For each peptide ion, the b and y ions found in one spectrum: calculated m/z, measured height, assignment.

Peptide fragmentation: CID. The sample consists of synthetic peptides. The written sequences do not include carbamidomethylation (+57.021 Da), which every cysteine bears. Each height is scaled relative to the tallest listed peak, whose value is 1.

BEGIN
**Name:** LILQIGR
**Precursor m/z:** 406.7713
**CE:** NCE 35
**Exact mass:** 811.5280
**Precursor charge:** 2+
mass/charge	Rel. Int.	ion
586.367	1.000	y5
227.175	0.371	b2
473.283	0.168	y4
293.687	0.124	y5++
345.224	0.103	y3
340.259	0.071	b3
232.140	0.063	y2
468.318	0.043	b4
581.402	0.034	b5
699.451	0.024	y6
350.229	0.012	y6++
638.424	0.008	b6
175.119	0.008	y1
237.145	0.001	y4++
END

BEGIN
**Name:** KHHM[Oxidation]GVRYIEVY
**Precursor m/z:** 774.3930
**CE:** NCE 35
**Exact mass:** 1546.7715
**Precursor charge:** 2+
mass/charge	Rel. Int.	ion
710.346	1.000	y11++
683.856	0.871	b11++
634.322	0.240	b10++
1282.625	0.237	y10
569.801	0.167	b9++
641.816	0.161	y10++
1145.566	0.099	y9
998.531	0.081	y8
842.441	0.069	y6
266.161	0.055	b2
706.345	0.040	b6
1138.594	0.039	b9
862.446	0.025	b7
1419.684	0.021	y11
403.220	0.019	b3
686.340	0.015	y5
1025.510	0.014	b8
281.150	0.012	y2
550.255	0.012	b4
941.509	0.012	y7
513.259	0.011	b8++
1267.636	0.010	b10
607.277	0.007	b5
523.276	0.006	y4
1366.705	0.005	b11
431.727	0.005	b7++
410.192	0.005	y3
573.287	0.004	y9++
END

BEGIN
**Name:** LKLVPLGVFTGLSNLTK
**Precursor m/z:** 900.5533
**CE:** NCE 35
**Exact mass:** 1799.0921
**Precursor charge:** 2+
mass/charge	Rel. Int.	ion
1346.768	1.000	y13
454.339	0.144	b4
980.541	0.088	y9
673.888	0.079	y13++
1136.631	0.077	y11
1558.920	0.072	y15
1445.836	0.067	y14
820.565	0.066	b8
723.422	0.062	y14++
833.473	0.042	y8
732.425	0.039	y7
1079.609	0.034	y10
844.011	0.030	y16++
664.476	0.028	b6
827.501	0.027	b16++
967.634	0.026	b9
721.497	0.026	b7
1238.787	0.025	b12
1068.682	0.024	b10
1249.715	0.023	y12
562.320	0.021	y5
1552.946	0.017	b15
355.270	0.016	b3
776.977	0.013	b15++
551.392	0.011	b5
1325.819	0.011	b13
563.355	0.010	b11++
779.964	0.009	y15++
475.287	0.009	y4
675.404	0.009	y6
720.435	0.009	b14++
1439.862	0.008	b14
1653.994	0.008	b16
1125.703	0.006	b11
663.413	0.005	b13++
625.361	0.005	y12++
484.321	0.004	b9++
540.308	0.004	y10++
361.245	0.003	y3
417.240	0.001	y8++
END